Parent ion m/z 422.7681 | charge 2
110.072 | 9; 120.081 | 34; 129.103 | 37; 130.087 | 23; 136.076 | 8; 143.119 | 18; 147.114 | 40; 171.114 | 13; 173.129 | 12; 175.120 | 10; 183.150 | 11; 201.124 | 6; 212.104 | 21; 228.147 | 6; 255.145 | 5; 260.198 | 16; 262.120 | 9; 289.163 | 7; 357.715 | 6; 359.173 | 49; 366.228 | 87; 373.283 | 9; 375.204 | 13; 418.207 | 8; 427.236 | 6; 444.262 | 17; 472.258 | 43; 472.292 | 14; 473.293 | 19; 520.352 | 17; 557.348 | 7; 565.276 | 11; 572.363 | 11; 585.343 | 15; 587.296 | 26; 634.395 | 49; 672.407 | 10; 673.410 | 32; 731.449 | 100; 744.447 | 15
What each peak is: {"y6": 731.449, "y6^2": 366.228, "int. PNF": 359.173, "y5": 634.395, "b4": 472.258, "y1": 147.114, "y1-18": 129.103, "Imm-F": 120.081, "y1-17": 130.087, "int. PN": 212.104, "y4": 520.352, "a4": 444.262, "y2": 260.198, "b5": 585.343, "int. NFI": 375.204, "a2": 183.150, "int. NF": 262.120, "y3": 373.283, "a5": 557.348, "y6-17^2": 357.715}
Suggested sequence: IPNFILK
Estimated probability: 99%
PTMs: none | Chemical formula: C42H69N9O9 | Calculated monoisotopic mass: 843.5218 Da | Precursor error: -0.2 ppm | Intensity explained: 71% | Bond coverage: 6 of 6 | Protein match: Focadhesin (FOCAD, Q5VW36) | Residues: 813-819 | Organism: Homo sapiens | Measured neutral mass: 843.522 Da | Termini: one end was not made by the enzyme | Order not fixed by the main ion series: none

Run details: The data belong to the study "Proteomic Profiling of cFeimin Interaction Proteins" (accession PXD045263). The biological material was derived from Homo sapiens. The sample: strain: HSkMC; material: skeletal muscle cells; genotype: overexpression of Flag-tagged cFeimin; treatment: adenoviral infection; bait Flag-cFeimin; time: 48 h differentiation; extract: anti-Flag (DYKDDDK) agarose pull-down; fraction: gel region 50-75 kDa. The proteins had been digested by trypsin. Recorded with HCD fragmentation (instrument: Orbitrap Fusion).